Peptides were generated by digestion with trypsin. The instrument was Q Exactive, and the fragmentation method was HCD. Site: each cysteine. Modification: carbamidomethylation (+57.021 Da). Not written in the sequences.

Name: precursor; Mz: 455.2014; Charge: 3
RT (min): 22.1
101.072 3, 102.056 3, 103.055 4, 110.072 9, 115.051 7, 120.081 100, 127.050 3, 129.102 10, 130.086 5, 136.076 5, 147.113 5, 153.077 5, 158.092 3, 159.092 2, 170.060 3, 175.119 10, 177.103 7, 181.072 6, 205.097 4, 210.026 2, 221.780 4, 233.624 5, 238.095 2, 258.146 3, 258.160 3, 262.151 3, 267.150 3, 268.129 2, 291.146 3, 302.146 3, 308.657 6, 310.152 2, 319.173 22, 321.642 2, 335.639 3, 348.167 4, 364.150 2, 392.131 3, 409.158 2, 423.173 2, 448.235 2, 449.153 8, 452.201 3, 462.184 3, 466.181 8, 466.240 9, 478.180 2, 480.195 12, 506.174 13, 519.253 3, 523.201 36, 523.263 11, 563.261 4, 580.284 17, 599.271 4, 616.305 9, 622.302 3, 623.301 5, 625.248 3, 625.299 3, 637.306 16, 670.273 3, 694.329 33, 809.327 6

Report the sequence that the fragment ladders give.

Neutral precursor mass: 1362.582 Da, from m/z 455.2014 at charge 3+.

Stepping through the y ions from the C-terminus, beginning from water plus a proton (19.018):
y1 175.119: +156.101 = R
y2 262.151: +87.032 = S
y3 319.173: +57.022 = G
y4 466.240: +147.067 = F
y5 523.263: +57.023 = G
y6 580.284: +57.021 = G
y7 637.306: +57.022 = G
y8 694.329: +57.023 = G
MH+ minus the last y ion: 669.26 = a gap, not read here

The b series is read from the N-terminus and starts from a proton (1.007):
b1 181.072: +180.065 = H with the terminal +43.01
b2 238.095: +57.023 = G
b(n) 409.158: +171.063 = possibly G + N
b(n) 466.181: +57.023 = G
b(n) 523.201: +57.020 = G
b(n) 670.273: +147.072 = F

Together the steps give (+43.01)-HG[gap 171.063]GGFGGGGFGSR, with each open stretch written as its mass.

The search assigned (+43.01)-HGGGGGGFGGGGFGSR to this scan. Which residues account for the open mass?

Gap 171.063 -> GGG (171.064)
Whole peptide: calculated 1362.581 Da, measured 1362.582.

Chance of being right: 90%
Peak annotations:
110.072  imm. H
115.051  internal GG
120.081  imm. F
153.077  a1
158.092  y1-NH3
175.119  y1
177.103  internal GF-CO
181.072  b1
205.097  internal GF
233.624  y4^2
238.095  b2
262.151  y2
302.146  y3-NH3
310.152  y7-H2O^2
319.173  y3
335.639  b8^2
364.150  b9^2
409.158  b5
448.235  y4-H2O
466.181  b6
466.240  y4
523.201  b7
523.263  y5
563.261  y6-NH3
580.284  y6
637.306  y7
670.273  b8
694.329  y8